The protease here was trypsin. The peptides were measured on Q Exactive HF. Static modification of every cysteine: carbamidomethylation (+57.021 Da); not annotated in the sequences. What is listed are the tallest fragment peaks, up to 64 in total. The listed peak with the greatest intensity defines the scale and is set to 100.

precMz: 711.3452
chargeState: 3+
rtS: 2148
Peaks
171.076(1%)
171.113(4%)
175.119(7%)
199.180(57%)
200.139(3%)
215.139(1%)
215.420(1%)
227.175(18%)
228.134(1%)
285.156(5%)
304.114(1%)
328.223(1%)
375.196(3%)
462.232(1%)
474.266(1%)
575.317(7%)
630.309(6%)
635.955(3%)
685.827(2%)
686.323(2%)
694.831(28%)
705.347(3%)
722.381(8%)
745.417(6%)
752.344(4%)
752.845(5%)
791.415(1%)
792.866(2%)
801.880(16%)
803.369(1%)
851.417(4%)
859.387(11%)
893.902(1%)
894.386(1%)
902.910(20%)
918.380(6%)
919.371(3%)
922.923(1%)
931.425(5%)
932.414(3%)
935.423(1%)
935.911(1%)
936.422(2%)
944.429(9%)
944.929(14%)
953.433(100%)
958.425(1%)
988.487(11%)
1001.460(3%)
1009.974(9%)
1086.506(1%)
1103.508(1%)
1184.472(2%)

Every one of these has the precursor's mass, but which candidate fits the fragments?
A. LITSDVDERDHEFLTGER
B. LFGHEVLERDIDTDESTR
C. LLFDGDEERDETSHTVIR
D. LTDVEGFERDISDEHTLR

A
Number of matched b and y ions: 17 for A, 3 for B, 5 for C and 5 for D.

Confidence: almost certain
Marked peaks: y_16(2+) (953.433) | a_2 (199.180) | y_11(2+) (694.831) | y_15(2+) (902.910) | b_2 (227.175) | y_13(2+) (801.880) | y_16-H2O(2+) 13C (944.929) | y_14(2+) (859.387) | y_8 (988.487) | y_16-H2O(2+) (944.429) | y_17(2+) (1009.974) | y_6 (722.381) | y_5 (575.317) | y_1 (175.119) | y_10(2+) (630.309) | y_12(2+) 13C (752.845) | y_12(2+) (752.344) | y_7 (851.417) | y_16(3+) (635.955) | y_17-NH3(2+) (1001.460) | p-H2O(3+) (705.347) | y_11-NH3(2+) (686.323) | y_13-H2O(2+) (792.866) | y_11-H2O(2+) (685.827) | y_9 (1103.508) | y_4 (462.232) | y_15-H2O(2+) (893.902) | b_3 (328.223) | y_15-NH3(2+) (894.386) | internal-TSD (304.114) | internal-IT (215.139)